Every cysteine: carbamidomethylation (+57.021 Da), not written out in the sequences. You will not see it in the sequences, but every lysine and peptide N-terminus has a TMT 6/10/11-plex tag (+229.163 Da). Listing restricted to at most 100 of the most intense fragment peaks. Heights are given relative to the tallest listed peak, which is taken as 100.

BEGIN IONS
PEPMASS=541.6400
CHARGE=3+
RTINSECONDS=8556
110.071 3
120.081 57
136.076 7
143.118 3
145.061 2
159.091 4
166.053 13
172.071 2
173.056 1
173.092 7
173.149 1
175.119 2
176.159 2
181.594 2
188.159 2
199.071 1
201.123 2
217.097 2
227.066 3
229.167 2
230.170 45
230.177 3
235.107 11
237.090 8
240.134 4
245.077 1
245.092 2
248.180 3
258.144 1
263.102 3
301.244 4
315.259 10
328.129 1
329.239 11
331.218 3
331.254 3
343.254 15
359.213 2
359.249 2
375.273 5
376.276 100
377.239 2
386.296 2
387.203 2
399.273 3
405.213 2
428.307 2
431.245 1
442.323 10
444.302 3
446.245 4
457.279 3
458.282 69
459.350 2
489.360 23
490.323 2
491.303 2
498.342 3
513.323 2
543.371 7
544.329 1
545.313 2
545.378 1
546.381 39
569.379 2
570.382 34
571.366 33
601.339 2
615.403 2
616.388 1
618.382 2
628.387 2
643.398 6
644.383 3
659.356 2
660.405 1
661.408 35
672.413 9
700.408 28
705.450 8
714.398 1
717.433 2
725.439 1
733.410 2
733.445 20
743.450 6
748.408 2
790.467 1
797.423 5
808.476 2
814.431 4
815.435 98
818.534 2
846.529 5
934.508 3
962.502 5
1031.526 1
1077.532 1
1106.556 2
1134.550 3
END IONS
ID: IDLEDFN(deam)GIK (0.99)
PTMs: deamidation on N7 | Elemental formula: C68[13C]8H121N13[15N]2O23 | Residues whose order the peaks leave open: none
Peak identities: y1 = 376.276; y2 = 489.360; y3 = 546.381; y4 = 661.408; y5 = 808.476; b1 = 343.254; b2 = 458.282; b3 = 571.366; b4 = 700.408; b5 = 815.435; b6 = 962.502; b7 = 1077.532; b8 = 1134.550; y1-NH3 = 359.249; y4-H2O = 643.398; y4-NH3 = 644.383; b5-H2O = 797.423; a1 = 315.259; a3 = 543.371; a4 = 672.413; a6 = 934.508; a8 = 1106.556; int. N(deam)G-CO = 145.061; int. N(deam)G = 173.056; int. ED-H2O = 227.066; int. DF-CO = 235.107; int. ED = 245.077; int. DF = 263.102; immonium F = 120.081; whole tag = 230.170

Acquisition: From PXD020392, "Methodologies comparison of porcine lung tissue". The material is from Sus scrofa domesticus. Recorded for this sample: material: lung tissue; tmt mix: control and hydrogen sulfide inhalation lung samples; fraction: fraction 4. The proteins underwent trypsin digestion. Recorded with HCD fragmentation (instrument: Orbitrap Fusion Lumos).